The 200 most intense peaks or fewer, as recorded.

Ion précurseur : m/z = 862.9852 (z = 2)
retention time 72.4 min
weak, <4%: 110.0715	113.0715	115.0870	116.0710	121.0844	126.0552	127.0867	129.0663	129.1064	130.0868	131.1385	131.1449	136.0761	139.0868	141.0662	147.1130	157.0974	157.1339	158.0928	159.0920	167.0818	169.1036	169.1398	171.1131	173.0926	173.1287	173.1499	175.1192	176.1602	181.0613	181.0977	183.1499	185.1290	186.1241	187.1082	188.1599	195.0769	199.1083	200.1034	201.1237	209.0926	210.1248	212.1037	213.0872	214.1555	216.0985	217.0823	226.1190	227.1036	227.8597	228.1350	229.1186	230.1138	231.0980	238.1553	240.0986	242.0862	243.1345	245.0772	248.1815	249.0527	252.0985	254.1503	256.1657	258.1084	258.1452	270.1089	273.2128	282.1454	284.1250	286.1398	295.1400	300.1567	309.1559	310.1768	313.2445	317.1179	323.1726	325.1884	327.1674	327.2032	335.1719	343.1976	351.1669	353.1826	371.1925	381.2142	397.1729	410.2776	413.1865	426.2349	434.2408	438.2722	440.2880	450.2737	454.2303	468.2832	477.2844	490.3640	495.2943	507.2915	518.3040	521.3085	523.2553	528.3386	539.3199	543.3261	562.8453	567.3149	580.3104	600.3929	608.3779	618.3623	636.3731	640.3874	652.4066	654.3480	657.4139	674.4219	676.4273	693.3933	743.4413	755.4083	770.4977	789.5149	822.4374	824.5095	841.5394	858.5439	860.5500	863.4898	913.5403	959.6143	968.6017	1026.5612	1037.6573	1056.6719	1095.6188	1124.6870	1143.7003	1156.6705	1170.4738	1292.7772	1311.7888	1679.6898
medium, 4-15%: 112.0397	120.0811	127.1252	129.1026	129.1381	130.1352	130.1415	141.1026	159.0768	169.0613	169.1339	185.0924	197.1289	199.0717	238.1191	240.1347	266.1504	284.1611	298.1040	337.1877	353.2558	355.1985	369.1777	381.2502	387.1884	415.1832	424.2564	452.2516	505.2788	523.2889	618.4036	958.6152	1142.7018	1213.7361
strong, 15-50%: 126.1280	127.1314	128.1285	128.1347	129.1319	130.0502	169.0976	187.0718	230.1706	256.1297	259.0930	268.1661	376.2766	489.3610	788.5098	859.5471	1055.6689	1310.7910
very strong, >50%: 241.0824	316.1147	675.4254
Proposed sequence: (ac)-SEGVPASPVAIGEIK(tmt)
Match confidence: weak, 50%
Not ruled out: (ac)-SEGVPASPVAIGELK(tmt) - weak, 50%
Mass alone cannot separate the I and L versions.
Observed mass: 1723.956 Da
Fragment annotation, taking the likeliest candidate:
m/z 376.2766: y1+
m/z 489.3610: y2+
m/z 618.4036: y3+
m/z 675.4254: y4+
m/z 788.5098: y5+
m/z 859.5471: y6+
m/z 958.6152: y7+
m/z 1055.6689: y8+
m/z 528.3386: y8++
m/z 1142.7018: y9+
m/z 1213.7361: y10+
m/z 1310.7910: y11+
m/z 259.0930: b2+
m/z 316.1147: b3+
m/z 415.1832: b4+
m/z 600.3929: y3-H2O+
m/z 657.4139: y4-H2O+
m/z 770.4977: y5-H2O+
m/z 841.5394: y6-H2O+
m/z 1037.6573: y8-H2O+
m/z 1124.6870: y9-H2O+
m/z 562.8453: y9-H2O++
m/z 1292.7772: y11-H2O+
m/z 241.0824: b2-H2O+
m/z 298.1040: b3-H2O+
m/z 397.1729: b4-H2O+
m/z 231.0980: a2+
m/z 387.1884: a4+
m/z 129.1026: GV-CO internal
m/z 141.0662: AS-H2O internal
m/z 141.1026: PA-CO internal
m/z 157.0974: GV internal
m/z 157.1339: AI-CO internal
m/z 159.0768: AS internal
m/z 167.0818: SP-H2O internal
m/z 169.0613: EG-H2O internal
m/z 169.0976: PA internal
m/z 169.1339: VP-CO internal
m/z 171.1131: VA internal
m/z 185.0924: SP internal
m/z 185.1290: AI internal
m/z 187.0718: EG internal
m/z 197.1289: VP internal
m/z 238.1191: PAS-H2O internal
m/z 243.1345: EI internal
m/z 254.1503: GVP internal
m/z 256.1297: PAS internal
m/z 266.1504: SPV-H2O internal
m/z 268.1661: VPA internal
m/z 282.1454: IGE-H2O internal
m/z 284.1611: SPV internal
m/z 286.1398: EGV internal
m/z 300.1567: IGE internal
m/z 325.1884: GVPA internal
m/z 353.1826: PASP internal
m/z 355.1985: VPAS internal
m/z 371.1925: AIGE internal
m/z 381.2502: PVAI internal
m/z 438.2722: PVAIG internal
m/z 452.2516: PASPV internal
m/z 523.2889: PASPVA internal
m/z 567.3149: PVAIGE internal
m/z 230.1706: intact tag
m/z 126.1280: reporter
m/z 127.1252: reporter
m/z 127.1314: reporter
m/z 128.1285: reporter
m/z 128.1347: reporter
m/z 129.1319: reporter
m/z 129.1381: reporter
m/z 130.1352: reporter
m/z 130.1415: reporter
m/z 131.1385: reporter
m/z 131.1449: reporter
m/z 242.0862: b2-H2O+ isotope
m/z 317.1179: b3+ isotope
m/z 490.3640: y2+ isotope
m/z 676.4273: y4+ isotope
m/z 789.5149: y5+ isotope
m/z 860.5500: y6+ isotope
m/z 959.6143: y7+ isotope
m/z 1056.6719: y8+ isotope
m/z 1143.7003: y9+ isotope
m/z 1311.7888: y11+ isotope

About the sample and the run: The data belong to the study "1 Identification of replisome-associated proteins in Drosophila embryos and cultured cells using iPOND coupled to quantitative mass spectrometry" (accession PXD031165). Material from Drosophila melanogaster was analysed. The sample: extract: iPOND streptavidin pull-down of EdU-labelled nascent chromatin; multiplexed conditions: EdU pulse and thymidine chase replicates. For digestion, trypsin was used. The peptide ions were fragmented by HCD.